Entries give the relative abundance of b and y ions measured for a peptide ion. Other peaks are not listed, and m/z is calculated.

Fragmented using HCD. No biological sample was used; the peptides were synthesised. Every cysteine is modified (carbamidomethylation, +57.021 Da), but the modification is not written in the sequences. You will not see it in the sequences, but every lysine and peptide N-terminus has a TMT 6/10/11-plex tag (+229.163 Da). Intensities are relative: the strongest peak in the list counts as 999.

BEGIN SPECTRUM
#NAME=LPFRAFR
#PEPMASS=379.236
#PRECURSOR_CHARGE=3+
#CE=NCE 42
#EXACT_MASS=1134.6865
# MZ RelativeIntensity Ion
175.119 370 y1
275.166 20 y4++
322.187 110 y2
343.254 999 b1
348.701 30 y5++
372.242 110 b4++
393.224 240 y3
397.227 220 y6++
407.760 10 b5++
440.307 40 b2
587.375 40 b3
793.447 20 y6
END SPECTRUM

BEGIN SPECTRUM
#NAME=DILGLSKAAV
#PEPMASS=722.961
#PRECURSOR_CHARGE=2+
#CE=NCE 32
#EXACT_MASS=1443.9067
# MZ RelativeIntensity Ion
345.197 519 b1
458.281 470 b2
571.365 450 b3
593.384 470 b7++
617.418 110 y4
628.387 220 b4
628.903 679 b8++
664.421 999 b9++
704.450 270 y5
741.471 210 b5
817.534 90 y6
828.503 80 b6
874.556 460 y7
987.640 290 y8
1100.724 180 y9
END SPECTRUM

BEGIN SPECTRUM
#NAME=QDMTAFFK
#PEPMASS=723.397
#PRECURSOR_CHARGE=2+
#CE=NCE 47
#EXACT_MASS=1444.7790
# MZ RelativeIntensity Ion
358.229 350 b1
376.276 340 y1
473.256 999 b2
523.344 210 y2
604.296 230 b3
670.413 100 y3
705.344 260 b4
741.450 60 y4
776.381 170 b5
842.497 20 y5
923.449 40 b6
973.538 20 y6
1088.565 20 y7
END SPECTRUM

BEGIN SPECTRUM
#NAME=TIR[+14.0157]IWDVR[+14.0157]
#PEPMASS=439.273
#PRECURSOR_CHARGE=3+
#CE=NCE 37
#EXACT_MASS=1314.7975
# MZ RelativeIntensity Ion
189.135 230 y1
288.203 999 y2
307.713 50 b3++
331.218 130 b1
403.230 60 y3
444.302 100 b2
457.295 30 b5++
493.301 10 y7++
514.808 260 b6++
589.309 80 y4
702.393 40 y5
END SPECTRUM